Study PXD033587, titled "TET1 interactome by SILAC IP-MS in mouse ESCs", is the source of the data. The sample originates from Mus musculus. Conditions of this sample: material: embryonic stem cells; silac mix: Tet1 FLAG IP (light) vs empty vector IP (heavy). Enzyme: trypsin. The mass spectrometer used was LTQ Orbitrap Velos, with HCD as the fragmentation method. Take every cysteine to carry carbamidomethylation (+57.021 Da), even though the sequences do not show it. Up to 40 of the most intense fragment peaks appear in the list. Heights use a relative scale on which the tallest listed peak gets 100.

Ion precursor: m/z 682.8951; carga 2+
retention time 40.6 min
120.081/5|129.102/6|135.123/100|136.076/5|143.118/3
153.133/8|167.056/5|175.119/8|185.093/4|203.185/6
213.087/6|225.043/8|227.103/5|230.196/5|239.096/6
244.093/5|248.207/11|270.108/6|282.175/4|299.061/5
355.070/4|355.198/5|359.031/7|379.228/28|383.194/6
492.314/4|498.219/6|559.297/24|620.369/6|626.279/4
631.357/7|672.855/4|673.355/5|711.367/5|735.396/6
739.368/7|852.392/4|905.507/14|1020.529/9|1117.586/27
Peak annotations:
| m/z | ion |
|---|---|
| 135.123 | y1-18 |
| 379.228 | y3 |
| 1117.586 | y10 |
| 559.297 | y10^2 |
| 905.507 | y8 |
| 248.207 | b2 |
| 1020.529 | y9 |
| 153.133 | y1 |
| 498.219 | internal PDGID |
| 620.369 | y5 |
| 270.108 | internal PDG |
| 383.194 | internal LPDG |
| 735.396 | y6 |
| 230.196 | b2-18 |
| 626.279 | internal PDGIDQ |
| 282.175 | y2 |
| 492.314 | y4 |
ID: K[Label:13C(6)]LPDGIDQLPEK[Label:13C(6)]
Match confidence: high
Error: +0.5 ppm
Backbone bonds with an ion: 9 of 11
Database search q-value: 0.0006
From protein: MORC family CW-type zinc finger protein 3 (Morc3, F7BJB9)
Organism: Mus musculus
Measured neutral mass: 1363.776 Da